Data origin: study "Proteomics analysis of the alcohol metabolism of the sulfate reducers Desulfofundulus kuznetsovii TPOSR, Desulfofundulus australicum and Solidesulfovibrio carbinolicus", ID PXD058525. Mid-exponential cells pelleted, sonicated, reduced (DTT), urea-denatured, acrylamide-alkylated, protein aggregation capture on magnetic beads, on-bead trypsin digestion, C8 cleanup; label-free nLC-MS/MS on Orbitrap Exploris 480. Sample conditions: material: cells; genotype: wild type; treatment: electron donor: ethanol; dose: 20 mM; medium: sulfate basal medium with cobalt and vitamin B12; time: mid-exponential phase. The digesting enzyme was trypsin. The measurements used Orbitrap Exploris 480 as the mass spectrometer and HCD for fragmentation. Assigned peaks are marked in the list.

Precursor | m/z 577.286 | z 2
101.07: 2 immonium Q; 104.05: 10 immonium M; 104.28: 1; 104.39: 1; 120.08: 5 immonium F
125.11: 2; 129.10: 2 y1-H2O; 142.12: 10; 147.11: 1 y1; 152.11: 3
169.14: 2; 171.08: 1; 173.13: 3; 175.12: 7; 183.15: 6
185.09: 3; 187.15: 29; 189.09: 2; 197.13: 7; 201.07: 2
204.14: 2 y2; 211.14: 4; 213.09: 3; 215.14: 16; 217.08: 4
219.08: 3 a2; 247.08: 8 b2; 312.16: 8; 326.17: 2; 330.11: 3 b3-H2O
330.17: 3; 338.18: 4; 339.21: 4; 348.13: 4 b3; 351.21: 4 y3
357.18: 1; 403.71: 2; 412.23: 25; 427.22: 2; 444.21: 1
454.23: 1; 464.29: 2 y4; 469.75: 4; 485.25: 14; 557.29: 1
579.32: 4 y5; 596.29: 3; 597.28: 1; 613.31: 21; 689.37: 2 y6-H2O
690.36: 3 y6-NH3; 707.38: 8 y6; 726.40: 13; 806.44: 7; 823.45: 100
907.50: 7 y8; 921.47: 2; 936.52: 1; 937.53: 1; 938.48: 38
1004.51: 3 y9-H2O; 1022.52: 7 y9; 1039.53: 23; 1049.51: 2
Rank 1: MDTVQDLFGK
Posterior probability: 99%
Competing matches: n/a
Mods: none; Elemental formula: C50H80N12O17S; Theoretical neutral mass: 1152.5485 Da; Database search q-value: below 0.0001; Precursor neutral mass: 1152.557 Da
Probably mixed in: ITDPLQFYR (2+), giving y1 175.12, b2 215.14, b3 330.17, y2 338.18, b4 427.22, y3 485.25, y4 613.31, y5 726.40, y6 823.45, y7 938.48, y8 1039.53